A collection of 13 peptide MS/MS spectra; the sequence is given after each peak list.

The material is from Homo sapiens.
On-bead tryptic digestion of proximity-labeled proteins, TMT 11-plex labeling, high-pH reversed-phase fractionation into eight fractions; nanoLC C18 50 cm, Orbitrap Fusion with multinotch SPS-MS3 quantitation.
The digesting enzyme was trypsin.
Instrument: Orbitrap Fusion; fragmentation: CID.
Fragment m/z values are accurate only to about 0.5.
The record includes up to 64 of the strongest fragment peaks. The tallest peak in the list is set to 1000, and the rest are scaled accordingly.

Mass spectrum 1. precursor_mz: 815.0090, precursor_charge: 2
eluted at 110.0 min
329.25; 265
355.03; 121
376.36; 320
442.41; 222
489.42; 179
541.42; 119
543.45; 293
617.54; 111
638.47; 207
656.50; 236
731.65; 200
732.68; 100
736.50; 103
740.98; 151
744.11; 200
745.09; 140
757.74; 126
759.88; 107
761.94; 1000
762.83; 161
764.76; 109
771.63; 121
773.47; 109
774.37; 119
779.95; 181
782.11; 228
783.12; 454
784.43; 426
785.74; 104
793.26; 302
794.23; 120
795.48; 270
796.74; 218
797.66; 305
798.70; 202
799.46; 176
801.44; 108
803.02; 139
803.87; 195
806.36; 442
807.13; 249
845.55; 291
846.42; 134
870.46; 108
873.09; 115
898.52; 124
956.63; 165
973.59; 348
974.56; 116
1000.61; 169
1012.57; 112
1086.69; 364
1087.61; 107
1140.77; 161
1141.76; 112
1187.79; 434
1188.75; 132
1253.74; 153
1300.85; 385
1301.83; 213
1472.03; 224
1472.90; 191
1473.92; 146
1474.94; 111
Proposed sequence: (+229.16)-VLTLQNNQLK(+229.16)
P(correct): 0.99
Also possible: none
Calculated mass: 1628.0027 Da
Precursor mass error: +0.5 ppm
Share of listed intensity explained: 46%
Bonds covered: 9 of 9
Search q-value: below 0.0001
Protein's organism: Homo sapiens
Assignments: 329.25 b1, 376.36 y1, 442.41 b2, 489.42 y2, 543.45 b3, 617.54 y3, 638.47 b4-H2O, 656.50 b4, 731.65 y4, 732.68 y4 iso1, 784.43 b5, 806.36 precursor-H2O(2+), 845.55 y5, 846.42 y5 iso1, 898.52 b6, 973.59 y6, 974.56 y6 iso1, 1012.57 b7, 1086.69 y7, 1087.61 y7 iso1, 1140.77 b8, 1141.76 b8 iso1, 1187.79 y8, 1188.75 y8 iso1, 1253.74 b9, 1300.85 y9, 1301.83 y9 iso1

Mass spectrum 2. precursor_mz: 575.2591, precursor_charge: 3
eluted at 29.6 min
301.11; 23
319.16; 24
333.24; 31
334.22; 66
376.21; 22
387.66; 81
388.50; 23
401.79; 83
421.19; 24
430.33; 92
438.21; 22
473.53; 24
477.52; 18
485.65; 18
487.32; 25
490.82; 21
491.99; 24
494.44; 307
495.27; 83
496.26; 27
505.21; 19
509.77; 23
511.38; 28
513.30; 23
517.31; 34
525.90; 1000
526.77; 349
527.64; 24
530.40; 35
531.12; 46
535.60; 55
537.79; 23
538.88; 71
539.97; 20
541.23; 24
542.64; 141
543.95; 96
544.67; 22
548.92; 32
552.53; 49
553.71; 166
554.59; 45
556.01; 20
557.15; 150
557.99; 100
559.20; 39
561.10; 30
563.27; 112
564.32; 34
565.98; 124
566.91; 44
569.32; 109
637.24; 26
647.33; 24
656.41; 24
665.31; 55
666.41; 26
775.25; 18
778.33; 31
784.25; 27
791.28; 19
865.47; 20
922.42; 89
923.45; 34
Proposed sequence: (+229.16)-TSC(+57.02)SHGSSDYHTR
P(correct): 0.98
Also possible: none
Calculated mass: 1722.7583 Da
Precursor mass error: -1.6 ppm
Share of listed intensity explained: 16%
Bonds covered: 5 of 12
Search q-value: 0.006
Protein's organism: Homo sapiens
Assignments: 401.79 b5(2+), 430.33 b6(2+), 530.40 y9(2+), 565.98 b9-H2O(2+), 569.32 precursor-H2O(3+), 656.41 b10(2+), 665.31 b4, 666.41 b4 iso1, 778.33 y6, 865.47 y7, 922.42 y8, 923.45 y8 iso1

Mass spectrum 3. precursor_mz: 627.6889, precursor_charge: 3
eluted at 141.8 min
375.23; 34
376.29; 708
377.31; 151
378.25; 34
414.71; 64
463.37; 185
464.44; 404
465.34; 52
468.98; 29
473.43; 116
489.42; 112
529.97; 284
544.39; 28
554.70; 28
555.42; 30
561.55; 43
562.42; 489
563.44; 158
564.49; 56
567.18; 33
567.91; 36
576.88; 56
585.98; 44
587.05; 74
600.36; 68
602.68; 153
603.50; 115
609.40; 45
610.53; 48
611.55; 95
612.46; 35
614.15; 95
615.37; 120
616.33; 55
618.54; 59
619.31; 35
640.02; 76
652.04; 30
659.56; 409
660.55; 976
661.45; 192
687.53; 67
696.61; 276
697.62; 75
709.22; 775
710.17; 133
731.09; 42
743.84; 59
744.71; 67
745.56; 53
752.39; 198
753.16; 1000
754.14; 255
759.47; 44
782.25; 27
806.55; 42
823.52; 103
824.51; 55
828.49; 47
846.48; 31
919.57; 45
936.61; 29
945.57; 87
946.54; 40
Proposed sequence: (+229.16)-DATEISVLNFWK(+229.16)
P(correct): 0.99
Also possible: none
Calculated mass: 1880.0449 Da
Precursor mass error: -0.0 ppm
Share of listed intensity explained: 52%
Bonds covered: 6 of 11
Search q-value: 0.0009
Protein's organism: Homo sapiens
Assignments: 376.29 y1, 377.31 y1 iso1, 464.44 b7-H2O(2+), 473.43 b7(2+), 489.42 a3, 529.97 b8(2+), 544.39 y2-H2O, 562.42 y2, 563.44 y2 iso1, 660.55 b10(2+), 753.16 b11(2+), 759.47 b5, 823.52 y4, 824.51 y4 iso1, 828.49 b6-H2O, 846.48 b6, 919.57 y5-NH3, 936.61 y5, 945.57 b7, 946.54 b7 iso1

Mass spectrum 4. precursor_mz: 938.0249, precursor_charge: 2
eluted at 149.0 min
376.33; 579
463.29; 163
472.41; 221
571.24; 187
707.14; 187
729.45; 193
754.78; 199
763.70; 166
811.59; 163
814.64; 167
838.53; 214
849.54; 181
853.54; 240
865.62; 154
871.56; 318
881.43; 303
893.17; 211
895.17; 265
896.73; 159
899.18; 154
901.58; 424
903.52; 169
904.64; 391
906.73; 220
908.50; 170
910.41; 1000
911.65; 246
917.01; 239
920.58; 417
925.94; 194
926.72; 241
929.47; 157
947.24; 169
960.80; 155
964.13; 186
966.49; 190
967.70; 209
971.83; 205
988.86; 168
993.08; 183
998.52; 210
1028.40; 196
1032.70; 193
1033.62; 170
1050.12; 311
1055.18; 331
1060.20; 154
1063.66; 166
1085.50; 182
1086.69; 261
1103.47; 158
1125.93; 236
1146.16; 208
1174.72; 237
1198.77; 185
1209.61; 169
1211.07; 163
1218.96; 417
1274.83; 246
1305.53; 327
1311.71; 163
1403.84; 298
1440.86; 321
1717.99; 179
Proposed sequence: (+229.16)-LEEQLENLIEFIR
P(correct): 0.90
Also possible: none
Calculated mass: 1874.0352 Da
Precursor mass error: +0.0 ppm
Share of listed intensity explained: 15%
Bonds covered: 8 of 12
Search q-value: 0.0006
Protein's organism: Homo sapiens
Assignments: 472.41 b2, 729.45 b4, 814.64 a5, 904.64 y7, 1033.62 y8, 1198.77 b8, 1274.83 y10, 1311.71 b9, 1403.84 y11, 1440.86 b10

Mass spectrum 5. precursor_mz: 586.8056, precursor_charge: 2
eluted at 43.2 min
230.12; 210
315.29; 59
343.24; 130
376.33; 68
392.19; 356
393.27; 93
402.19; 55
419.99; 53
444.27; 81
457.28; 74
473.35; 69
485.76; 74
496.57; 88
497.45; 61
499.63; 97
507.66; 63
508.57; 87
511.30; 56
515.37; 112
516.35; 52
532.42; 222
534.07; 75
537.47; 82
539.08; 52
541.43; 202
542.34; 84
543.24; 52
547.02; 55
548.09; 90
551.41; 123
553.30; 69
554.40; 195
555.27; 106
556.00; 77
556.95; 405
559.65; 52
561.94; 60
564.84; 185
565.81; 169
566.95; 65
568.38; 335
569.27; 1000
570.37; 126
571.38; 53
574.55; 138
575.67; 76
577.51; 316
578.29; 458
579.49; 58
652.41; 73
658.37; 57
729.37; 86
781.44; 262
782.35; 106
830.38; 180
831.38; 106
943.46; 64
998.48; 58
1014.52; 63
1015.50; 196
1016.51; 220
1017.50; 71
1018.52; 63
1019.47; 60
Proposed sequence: (+229.16)-LTAHEGC(+57.02)R
P(correct): 0.99
Also possible: none
Calculated mass: 1171.5971 Da
Precursor mass error: -0.4 ppm
Share of listed intensity explained: 26%
Bonds covered: 6 of 7
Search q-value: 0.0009
Protein's organism: Homo sapiens
Assignments: 315.29 a1, 343.24 b1, 392.19 y3, 393.27 y3 iso1, 444.27 b2, 515.37 b3, 516.35 b3 iso1, 578.29 precursor-H2O(2+), 652.41 b4, 658.37 y5, 729.37 y6, 781.44 b5, 782.35 b5 iso1, 830.38 y7, 831.38 y7 iso1, 998.48 b7

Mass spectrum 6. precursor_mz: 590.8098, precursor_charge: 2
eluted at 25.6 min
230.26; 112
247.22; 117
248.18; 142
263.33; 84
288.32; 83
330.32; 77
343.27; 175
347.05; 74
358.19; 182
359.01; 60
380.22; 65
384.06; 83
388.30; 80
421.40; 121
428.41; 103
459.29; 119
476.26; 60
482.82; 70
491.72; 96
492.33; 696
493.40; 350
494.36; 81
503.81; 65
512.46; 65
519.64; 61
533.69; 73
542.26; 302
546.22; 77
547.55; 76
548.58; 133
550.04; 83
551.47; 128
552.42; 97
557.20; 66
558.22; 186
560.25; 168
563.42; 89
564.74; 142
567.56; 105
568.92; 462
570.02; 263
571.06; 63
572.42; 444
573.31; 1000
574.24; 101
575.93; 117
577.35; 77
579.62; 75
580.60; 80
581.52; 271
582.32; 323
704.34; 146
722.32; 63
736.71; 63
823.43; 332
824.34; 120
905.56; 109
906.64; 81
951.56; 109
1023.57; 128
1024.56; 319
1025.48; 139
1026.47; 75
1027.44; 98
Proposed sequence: (+229.16)-QTSGTSNTR
P(correct): 0.90
Also possible: none
Calculated mass: 1179.6047 Da
Precursor mass error: +0.3 ppm
Share of listed intensity explained: 15%
Bonds covered: 5 of 8
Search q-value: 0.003
Protein's organism: Homo sapiens
Assignments: 330.32 a1, 358.19 b1, 359.01 b1 iso1, 459.29 b2, 546.22 b3, 560.25 y5-H2O, 704.34 b5, 722.32 y7, 823.43 y8, 824.34 y8 iso1, 905.56 b7, 906.64 b7 iso1

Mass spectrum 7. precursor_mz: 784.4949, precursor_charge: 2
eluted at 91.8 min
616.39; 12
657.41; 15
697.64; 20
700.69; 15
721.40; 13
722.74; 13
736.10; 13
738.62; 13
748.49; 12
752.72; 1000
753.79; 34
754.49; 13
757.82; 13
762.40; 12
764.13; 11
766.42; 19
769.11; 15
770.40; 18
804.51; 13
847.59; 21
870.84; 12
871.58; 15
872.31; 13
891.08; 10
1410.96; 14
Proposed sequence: (+229.16)-IK(+229.16)FPTM(+15.99)K(+229.16)
P(correct): 0.90
Also possible: none
Calculated mass: 1566.9776 Da
Precursor mass error: -1.5 ppm
Share of listed intensity explained: 2%
Bonds covered: 1 of 6
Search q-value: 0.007
Protein's organism: Homo sapiens
Assignments: 847.59 b3

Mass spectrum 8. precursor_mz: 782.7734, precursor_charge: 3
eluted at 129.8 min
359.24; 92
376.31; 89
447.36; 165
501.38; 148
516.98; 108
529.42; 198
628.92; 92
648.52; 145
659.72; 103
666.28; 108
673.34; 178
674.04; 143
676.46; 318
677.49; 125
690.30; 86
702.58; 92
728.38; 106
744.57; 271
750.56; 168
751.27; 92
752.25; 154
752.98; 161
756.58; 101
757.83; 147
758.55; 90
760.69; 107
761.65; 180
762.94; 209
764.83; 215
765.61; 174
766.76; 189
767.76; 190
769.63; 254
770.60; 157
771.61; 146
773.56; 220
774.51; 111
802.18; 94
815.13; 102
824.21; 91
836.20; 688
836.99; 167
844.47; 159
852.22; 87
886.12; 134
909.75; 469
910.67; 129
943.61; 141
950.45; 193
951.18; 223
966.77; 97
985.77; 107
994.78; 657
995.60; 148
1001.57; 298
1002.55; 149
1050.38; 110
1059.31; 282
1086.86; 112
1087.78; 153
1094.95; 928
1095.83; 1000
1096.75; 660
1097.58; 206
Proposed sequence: (+229.16)-EGIFPAVFVRPC(+57.02)PAEAK(+229.16)
P(correct): 0.99
Also possible: none
Calculated mass: 2345.2972 Da
Precursor mass error: +0.5 ppm
Share of listed intensity explained: 37%
Bonds covered: 12 of 16
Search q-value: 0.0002
Protein's organism: Homo sapiens
Assignments: 376.31 y1, 447.36 y2, 501.38 a3 or y7(2+), 529.42 b3, 628.92 y9(2+), 648.52 a4, 676.46 b4, 677.49 b4 iso1, 702.58 y10(2+), 744.57 y5, 752.25 y11(2+), 773.56 b5, 774.51 b5 iso1, 802.18 b12(2+), 836.20 y13(2+), 844.47 b6, 886.12 b14(2+), 909.75 y14(2+), 943.61 b7, 994.78 y16(2+), 1001.57 y7, 1002.55 y7 iso1

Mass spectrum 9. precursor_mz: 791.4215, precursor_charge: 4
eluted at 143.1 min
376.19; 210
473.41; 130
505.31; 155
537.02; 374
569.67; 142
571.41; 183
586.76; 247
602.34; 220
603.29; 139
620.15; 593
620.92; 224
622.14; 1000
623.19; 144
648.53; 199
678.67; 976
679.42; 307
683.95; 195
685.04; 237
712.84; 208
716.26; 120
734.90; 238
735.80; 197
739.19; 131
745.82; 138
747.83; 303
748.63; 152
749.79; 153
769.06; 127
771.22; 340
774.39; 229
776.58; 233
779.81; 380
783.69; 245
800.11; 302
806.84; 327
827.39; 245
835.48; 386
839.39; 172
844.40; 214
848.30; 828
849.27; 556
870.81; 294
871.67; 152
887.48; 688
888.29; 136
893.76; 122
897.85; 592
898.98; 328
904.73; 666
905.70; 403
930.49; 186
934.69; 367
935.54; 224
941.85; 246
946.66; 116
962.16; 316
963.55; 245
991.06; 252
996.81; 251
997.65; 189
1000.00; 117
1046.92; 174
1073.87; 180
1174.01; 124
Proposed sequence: (+229.16)-DLLPSDMAVALLEAQAGTGHIIDPATSAR
P(correct): 0.90
Also possible: none
Calculated mass: 3161.6594 Da
Precursor mass error: -0.8 ppm
Share of listed intensity explained: 20%
Bonds covered: 10 of 28
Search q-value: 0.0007
Protein's organism: Homo sapiens
Assignments: 505.31 y5, 571.41 b3, 602.34 y6, 648.53 y13(2+), 683.95 y14(2+), 747.83 y15(2+), 783.69 y16(2+), 848.30 y17(2+), 904.73 y18(2+), 934.69 b16(2+), 996.81 y20(2+)

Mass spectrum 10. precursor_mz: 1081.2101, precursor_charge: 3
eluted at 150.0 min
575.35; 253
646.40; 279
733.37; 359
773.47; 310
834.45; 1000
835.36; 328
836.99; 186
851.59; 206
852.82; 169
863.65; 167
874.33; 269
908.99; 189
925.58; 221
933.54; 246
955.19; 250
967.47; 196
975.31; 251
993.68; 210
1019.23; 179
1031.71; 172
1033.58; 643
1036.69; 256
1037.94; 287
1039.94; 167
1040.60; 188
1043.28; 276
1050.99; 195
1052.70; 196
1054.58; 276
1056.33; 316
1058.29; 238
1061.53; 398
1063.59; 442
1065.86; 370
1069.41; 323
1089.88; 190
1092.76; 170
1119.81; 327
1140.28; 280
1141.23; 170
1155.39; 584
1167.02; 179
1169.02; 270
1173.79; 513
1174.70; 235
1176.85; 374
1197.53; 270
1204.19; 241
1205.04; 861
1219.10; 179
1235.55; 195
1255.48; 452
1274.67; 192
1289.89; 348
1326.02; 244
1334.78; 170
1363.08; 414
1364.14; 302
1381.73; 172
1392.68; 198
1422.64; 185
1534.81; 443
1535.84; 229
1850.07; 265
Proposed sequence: (+229.16)-DSEIVEGTITFISEVESDGAVTSAGTEIR
P(correct): 0.90
Also possible: none
Calculated mass: 3240.6088 Da
Precursor mass error: -0.1 ppm
Share of listed intensity explained: 50%
Bonds covered: 14 of 28
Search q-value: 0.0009
Protein's organism: Homo sapiens
Assignments: 575.35 y5, 646.40 y6, 733.37 y7, 773.47 b5, 834.45 y8, 835.36 y8 iso1, 925.58 b15(2+), 933.54 y9, 1033.58 b17(2+), 1061.53 y11, 1119.81 b19(2+), 1155.39 b20(2+), 1173.79 b9, 1174.70 b9 iso1, 1205.04 b21(2+), 1235.55 y24(2+), 1255.48 b22(2+), 1274.67 b10, 1289.89 b23-H2O(2+), 1363.08 b25(2+), 1392.68 y14, 1534.81 b12, 1535.84 b12 iso1, 1850.07 b15

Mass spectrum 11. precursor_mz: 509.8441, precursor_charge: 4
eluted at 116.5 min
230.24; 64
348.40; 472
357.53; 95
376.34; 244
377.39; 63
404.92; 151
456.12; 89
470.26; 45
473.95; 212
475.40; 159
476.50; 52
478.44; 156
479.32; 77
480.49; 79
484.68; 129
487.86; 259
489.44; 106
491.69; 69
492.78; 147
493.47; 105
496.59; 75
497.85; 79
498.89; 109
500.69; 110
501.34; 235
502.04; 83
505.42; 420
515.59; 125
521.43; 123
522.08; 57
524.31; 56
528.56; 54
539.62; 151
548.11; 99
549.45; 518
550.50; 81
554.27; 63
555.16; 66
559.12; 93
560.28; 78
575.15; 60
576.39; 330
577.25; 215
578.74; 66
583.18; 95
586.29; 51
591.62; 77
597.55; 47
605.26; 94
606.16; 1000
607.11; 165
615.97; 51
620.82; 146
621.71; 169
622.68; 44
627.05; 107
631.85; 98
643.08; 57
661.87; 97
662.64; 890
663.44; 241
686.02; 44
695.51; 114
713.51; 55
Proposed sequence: (+229.16)-K(+229.16)VIGQLLLHTVK(+229.16)
P(correct): 0.99
Also possible: none
Calculated mass: 2035.3490 Da
Precursor mass error: -0.8 ppm
Share of listed intensity explained: 39%
Bonds covered: 6 of 11
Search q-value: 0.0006
Protein's organism: Homo sapiens
Assignments: 376.34 y1, 377.39 y1 iso1, 475.40 y2, 476.50 y2 iso1, 505.42 precursor-H2O(4+), 549.45 b6(2+), 576.39 y3, 606.16 b7(2+), 662.64 b8(2+), 695.51 y4-H2O, 713.51 y4

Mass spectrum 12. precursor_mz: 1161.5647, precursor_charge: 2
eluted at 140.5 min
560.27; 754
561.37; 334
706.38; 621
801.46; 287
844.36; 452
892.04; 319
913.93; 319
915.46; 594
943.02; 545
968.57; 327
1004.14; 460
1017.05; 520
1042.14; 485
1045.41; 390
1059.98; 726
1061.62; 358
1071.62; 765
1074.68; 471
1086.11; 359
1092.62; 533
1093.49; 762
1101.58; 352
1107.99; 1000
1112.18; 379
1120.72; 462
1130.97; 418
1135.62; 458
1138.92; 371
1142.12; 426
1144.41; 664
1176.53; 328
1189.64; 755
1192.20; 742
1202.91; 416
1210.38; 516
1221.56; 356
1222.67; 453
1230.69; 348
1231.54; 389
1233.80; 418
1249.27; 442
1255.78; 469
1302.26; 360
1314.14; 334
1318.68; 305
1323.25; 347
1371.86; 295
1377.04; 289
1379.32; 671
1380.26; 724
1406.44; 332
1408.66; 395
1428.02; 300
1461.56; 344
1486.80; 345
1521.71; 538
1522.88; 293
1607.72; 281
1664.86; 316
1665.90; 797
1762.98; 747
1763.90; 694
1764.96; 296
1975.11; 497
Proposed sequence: (+229.16)-QSDQINWESWLLEDSSR
P(correct): 0.90
Also possible: none
Calculated mass: 2321.1127 Da
Precursor mass error: +0.9 ppm
Share of listed intensity explained: 21%
Bonds covered: 6 of 16
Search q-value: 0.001
Protein's organism: Homo sapiens
Assignments: 560.27 b3, 561.37 b3 iso1, 706.38 y6, 801.46 b5, 915.46 b6, 1092.62 y9, 1101.58 b7, 1221.56 y10, 1230.69 b8, 1521.71 y12, 1522.88 y12 iso1, 1762.98 y14, 1763.90 y14 iso1

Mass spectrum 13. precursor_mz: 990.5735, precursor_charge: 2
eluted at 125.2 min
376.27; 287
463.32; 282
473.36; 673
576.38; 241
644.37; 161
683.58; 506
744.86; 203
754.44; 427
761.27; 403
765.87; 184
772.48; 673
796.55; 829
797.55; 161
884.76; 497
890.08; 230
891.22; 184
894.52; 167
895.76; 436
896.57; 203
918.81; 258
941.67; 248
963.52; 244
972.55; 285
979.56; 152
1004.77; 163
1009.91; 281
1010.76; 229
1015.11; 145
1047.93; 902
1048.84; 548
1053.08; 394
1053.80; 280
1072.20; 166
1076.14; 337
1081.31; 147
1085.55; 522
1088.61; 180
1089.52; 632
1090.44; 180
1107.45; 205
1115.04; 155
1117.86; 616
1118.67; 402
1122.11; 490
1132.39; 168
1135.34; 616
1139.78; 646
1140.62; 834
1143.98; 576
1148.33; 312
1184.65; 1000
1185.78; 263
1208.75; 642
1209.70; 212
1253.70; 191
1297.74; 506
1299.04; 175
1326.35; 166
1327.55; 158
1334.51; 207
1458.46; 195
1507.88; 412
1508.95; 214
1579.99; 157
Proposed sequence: (+229.16)-VEVSQPEADLPLPK(+229.16)
P(correct): 0.90
Also possible: none
Calculated mass: 1979.1345 Da
Precursor mass error: -1.0 ppm
Share of listed intensity explained: 32%
Bonds covered: 6 of 13
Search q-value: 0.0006
Protein's organism: Homo sapiens
Assignments: 376.27 y1, 473.36 y2, 644.37 b4, 683.58 y4, 754.44 b5-H2O, 772.48 b5, 796.55 y5, 797.55 y5 iso1, 894.52 y6-NH3, 1184.65 b9, 1185.78 b9 iso1, 1208.75 y9, 1209.70 y9 iso1, 1297.74 b10, 1507.88 b12, 1508.95 b12 iso1